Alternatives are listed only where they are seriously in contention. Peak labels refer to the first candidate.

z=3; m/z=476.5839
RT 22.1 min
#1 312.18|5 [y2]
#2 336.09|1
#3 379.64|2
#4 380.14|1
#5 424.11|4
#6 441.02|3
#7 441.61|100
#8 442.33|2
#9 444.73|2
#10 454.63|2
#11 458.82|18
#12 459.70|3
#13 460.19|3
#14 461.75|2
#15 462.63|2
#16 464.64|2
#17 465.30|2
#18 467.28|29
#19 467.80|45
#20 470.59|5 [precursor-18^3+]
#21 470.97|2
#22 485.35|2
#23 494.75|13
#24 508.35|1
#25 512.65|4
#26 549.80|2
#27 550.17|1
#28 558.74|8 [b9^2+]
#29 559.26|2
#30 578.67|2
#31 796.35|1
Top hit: (+304.21)-AASHSVGSDHR, 80%
Measured neutral mass: 1426.730 Da

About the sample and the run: The sample was taken from Streptomyces formicae. Experimental condition: material: whole-cell biomass; medium: SFM agar; time: 5 days growth. The protease used was trypsin. Mass spectrometer Orbitrap Eclipse, fragmentation CID. Fragment m/z values are accurate only to about 0.5.